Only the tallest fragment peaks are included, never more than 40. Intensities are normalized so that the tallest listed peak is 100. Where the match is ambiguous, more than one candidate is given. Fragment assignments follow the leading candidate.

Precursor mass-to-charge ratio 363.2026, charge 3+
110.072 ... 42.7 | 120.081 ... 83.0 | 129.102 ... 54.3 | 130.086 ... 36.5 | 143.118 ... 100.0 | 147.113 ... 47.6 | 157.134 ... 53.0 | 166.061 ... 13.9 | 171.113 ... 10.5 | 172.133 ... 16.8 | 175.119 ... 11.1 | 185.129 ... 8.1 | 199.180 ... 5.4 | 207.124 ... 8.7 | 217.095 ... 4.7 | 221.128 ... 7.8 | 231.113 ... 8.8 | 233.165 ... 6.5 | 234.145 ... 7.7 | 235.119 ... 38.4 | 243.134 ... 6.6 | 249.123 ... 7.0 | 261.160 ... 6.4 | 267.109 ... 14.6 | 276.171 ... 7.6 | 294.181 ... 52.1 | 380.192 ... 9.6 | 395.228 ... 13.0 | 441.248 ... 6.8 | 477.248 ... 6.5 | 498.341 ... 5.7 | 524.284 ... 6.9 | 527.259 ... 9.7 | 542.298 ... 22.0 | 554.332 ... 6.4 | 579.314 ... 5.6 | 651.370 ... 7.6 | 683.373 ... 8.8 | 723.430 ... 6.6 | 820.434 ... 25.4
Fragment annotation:
y1 +K: 147.113
y2 +F: 294.181
y3 +F: 441.248
y3(2+): 221.128
y4 +L: 554.332
y5 +E: 683.373
y6 +H: 820.434
b2 +GL: 171.113
y1-H2O: 129.102
y1-NH3: 130.086
y2-H2O: 276.171
a2: 143.118
int. PH-CO: 207.124
int. LF-CO: 233.165
int. PH: 235.119
int. EL: 243.134
int. LF: 261.160
int. HE: 267.109
int. HEL: 380.192
int. LPHE: 477.248
int. HELF: 527.259
imm(H): 110.072
imm(F): 120.081
Top candidate: GLPHELFFK
Confidence: 99%
Modifications: none
Elemental formula: C54H78N12O12
Calculated monoisotopic mass: 1086.5862 Da
Precursor mass error: -0.2 ppm
Order not shown by the fragments: G1-L2

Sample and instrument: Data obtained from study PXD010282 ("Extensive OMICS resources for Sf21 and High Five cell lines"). Species listed for the study: Spodoptera frugiperda and Trichoplusia ni. The digest was prepared with trypsin. Multiply charged fragments may be listed at their singly charged m/z, since the data were charge-deconvoluted.